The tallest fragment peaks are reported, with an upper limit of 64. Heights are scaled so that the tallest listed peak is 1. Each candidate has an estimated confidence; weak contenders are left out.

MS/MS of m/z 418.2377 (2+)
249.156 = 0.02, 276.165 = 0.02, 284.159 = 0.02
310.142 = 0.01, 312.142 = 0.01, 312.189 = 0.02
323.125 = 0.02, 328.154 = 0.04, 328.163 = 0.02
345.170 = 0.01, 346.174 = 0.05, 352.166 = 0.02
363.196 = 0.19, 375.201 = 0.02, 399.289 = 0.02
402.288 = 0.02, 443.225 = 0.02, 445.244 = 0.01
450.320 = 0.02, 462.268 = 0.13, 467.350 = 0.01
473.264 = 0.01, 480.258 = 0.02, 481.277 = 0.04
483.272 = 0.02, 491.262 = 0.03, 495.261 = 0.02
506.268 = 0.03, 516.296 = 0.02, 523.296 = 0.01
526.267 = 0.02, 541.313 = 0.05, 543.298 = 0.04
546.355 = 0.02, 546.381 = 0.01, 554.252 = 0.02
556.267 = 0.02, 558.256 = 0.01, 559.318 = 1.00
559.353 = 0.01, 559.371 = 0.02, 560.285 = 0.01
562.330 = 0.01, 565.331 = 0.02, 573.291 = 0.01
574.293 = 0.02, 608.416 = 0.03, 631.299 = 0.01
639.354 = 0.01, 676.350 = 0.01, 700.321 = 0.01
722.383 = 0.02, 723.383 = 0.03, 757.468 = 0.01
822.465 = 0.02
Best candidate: IYPVSTR 99%
Share of listed intensity explained: 65% | Backbone bonds with an ion: 5 of 6 | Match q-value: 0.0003 | Source protein: Starch-binding associating with outer membrane (SAMN05444388_102377, A0A1M5J402) | Protein positions: 539-545 | Taxon: Flavobacterium johnsoniae | Measured neutral mass: 834.461 Da | Order not shown by the fragments: T6-R7
Peaks accounted for: {"276.17": "y2", "363.20": "y3", "462.27": "y4", "559.32": "y5", "722.38": "y6", "346.17": "y3-NH3", "445.24": "y4-NH3", "541.31": "y5-H2O", "249.16": "a2", "284.16": "int PVS"}

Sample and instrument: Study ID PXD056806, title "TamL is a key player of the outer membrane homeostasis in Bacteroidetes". This sample is of Flavobacterium johnsoniae origin. Experimental condition: medium: CYE medium. The digest was prepared with trypsin. The mass spectrometer used for acquisition was timsTOF Pro.